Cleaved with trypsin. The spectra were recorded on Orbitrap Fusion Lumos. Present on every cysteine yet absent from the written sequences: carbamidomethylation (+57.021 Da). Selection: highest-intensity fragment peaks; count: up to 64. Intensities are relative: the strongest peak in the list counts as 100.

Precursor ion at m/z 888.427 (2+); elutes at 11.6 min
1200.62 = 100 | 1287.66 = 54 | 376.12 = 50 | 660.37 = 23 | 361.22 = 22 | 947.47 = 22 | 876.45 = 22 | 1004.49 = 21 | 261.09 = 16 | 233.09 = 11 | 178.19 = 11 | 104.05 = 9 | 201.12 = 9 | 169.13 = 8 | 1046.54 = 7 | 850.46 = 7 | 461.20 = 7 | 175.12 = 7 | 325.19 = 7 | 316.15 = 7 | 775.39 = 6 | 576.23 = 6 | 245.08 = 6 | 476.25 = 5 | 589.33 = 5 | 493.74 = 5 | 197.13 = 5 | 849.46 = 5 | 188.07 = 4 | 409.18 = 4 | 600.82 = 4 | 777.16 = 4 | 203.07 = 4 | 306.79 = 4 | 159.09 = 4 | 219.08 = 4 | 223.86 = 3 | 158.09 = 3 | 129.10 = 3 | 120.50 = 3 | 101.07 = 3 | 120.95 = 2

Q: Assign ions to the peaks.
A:
1200.62 y11
1287.66 y12
376.12 b3
660.37 y6
361.22 y3
876.45 y8
1004.49 y9
261.09 b2
233.09 a2
104.05 immonium M
201.12 int(IS)
169.13 int(PV-CO)
175.12 y1
325.19 int(PVQ)
316.15 int(DIS)
775.39 y7
576.23 b5
245.08 int(ED)
476.25 y4
589.33 y5
197.13 int(PV)
600.82 y11^2
203.07 int(DS)
158.09 y1-NH3
101.07 immonium Q

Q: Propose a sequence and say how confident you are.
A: MEDISPVQTDALDSVR
Confidence in the match: 99%

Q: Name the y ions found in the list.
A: y1, y3, y4, y5, y6, y7, y8, y9, y11 and y12.